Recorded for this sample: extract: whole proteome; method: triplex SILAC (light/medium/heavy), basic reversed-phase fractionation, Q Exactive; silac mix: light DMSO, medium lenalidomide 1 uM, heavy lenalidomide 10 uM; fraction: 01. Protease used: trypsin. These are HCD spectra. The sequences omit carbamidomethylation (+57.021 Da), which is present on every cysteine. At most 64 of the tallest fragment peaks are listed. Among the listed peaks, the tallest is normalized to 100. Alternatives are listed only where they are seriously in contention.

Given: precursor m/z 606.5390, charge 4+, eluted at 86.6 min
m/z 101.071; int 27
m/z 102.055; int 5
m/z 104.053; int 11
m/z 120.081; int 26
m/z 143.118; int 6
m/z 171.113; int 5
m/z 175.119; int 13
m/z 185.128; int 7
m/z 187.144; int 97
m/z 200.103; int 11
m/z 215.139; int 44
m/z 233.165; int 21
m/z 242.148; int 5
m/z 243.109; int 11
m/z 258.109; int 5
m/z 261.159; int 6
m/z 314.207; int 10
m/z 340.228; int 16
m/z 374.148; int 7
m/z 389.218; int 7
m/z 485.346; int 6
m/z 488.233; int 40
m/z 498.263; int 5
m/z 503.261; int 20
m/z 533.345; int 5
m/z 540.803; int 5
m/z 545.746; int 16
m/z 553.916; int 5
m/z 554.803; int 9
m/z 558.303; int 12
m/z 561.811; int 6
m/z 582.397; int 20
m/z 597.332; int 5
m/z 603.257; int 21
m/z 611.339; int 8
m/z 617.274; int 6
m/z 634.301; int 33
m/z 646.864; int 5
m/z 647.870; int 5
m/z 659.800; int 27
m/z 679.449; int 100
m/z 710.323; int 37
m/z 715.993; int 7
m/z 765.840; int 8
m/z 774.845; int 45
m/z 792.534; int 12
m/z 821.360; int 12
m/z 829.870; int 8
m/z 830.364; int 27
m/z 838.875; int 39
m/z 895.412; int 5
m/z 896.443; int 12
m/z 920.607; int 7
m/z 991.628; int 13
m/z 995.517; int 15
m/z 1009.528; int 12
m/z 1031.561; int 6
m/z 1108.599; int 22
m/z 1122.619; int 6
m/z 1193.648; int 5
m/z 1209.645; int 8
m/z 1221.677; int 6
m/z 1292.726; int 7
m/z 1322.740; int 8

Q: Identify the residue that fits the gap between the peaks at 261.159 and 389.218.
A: With a residue mass of 128.059, glutamine (Q) matches the gap of 128.059.

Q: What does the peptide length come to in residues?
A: The peptide is 19 residues long.

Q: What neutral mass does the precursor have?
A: 2422.127 Da. Working: subtract the proton mass 1.00728 from the m/z, then multiply by 4.

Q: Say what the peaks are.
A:
| m/z | ion |
|---|---|
| 175.12 | y1 +R |
| 488.23 | y7^2+ |
| 545.75 | y8^2+ +D |
| 603.26 | y9^2+ +D |
| 659.80 | y10^2+ +L |
| 710.32 | y11^2+ +T |
| 774.85 | y12^2+ +E |
| 838.88 | y13^2+ +Q |
| 895.41 | y14^2+ +I |
| 261.16 | b2 +FI |
| 389.22 | b3 +Q |
| 503.26 | b4 +N |
| 634.30 | b5 +M |
| 765.84 | y12-H2O^2+ |
| 829.87 | y13-H2O^2+ |
| 830.36 | y13-NH3^2+ |
| 617.27 | b5-NH3 |
| 233.17 | a2 |
| 242.15 | internal-IQ |
| 243.11 | internal-QN |
| 258.11 | internal-QE |
| 374.15 | internal-QNM |
| 101.07 | imm Q |
| 102.06 | imm E |
| 104.05 | imm M |
| 120.08 | imm F |

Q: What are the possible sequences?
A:
1) FIQNMIQETLDDFREACHR 0.99
Likely interfering peptide: TLVAVERPLDDIIAQLPPPIKK, charge 4, m/z 607.37; its peaks: b2 215.14, b3 314.21, y4 485.35, y5 582.40, y6 679.45, y7 792.53, y9 991.63, b11 1209.65